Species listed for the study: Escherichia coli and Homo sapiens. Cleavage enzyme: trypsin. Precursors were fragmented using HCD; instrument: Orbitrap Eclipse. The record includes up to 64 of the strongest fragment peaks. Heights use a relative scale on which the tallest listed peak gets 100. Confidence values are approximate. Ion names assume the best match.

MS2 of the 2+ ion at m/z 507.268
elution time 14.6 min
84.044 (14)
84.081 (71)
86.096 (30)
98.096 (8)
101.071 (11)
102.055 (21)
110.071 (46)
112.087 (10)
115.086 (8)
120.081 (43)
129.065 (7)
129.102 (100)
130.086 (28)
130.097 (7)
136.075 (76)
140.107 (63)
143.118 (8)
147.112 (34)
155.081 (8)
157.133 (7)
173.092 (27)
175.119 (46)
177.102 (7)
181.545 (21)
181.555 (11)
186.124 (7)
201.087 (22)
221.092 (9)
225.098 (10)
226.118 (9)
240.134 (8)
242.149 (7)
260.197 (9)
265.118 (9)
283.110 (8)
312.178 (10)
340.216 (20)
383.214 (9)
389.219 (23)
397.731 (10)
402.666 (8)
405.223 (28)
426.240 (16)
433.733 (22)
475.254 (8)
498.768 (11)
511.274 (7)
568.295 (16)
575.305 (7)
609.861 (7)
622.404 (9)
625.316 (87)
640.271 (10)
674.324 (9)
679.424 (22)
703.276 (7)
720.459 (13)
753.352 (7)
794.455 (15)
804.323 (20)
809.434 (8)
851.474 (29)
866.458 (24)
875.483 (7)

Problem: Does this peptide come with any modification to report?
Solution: Yes, namely propionylation on K3.

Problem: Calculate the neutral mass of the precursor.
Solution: In daltons, 1012.521, from (m/z − 1.00728) × 2.

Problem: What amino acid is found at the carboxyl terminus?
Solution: R, arginine.

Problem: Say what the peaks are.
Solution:
84.044: imm Q-NH3
101.071: imm Q
110.071: imm H
112.087: imm R-NH3
120.081: imm F
175.119: y1
177.102: a2
312.178: y2
383.214: y3
389.219: b3
405.223: y7++
433.733: y8++
511.274: y4
568.295: y5
625.316: y6
809.434: y7
866.458: y8

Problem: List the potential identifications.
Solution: FGK(+56.03)GGQAHR (0.90)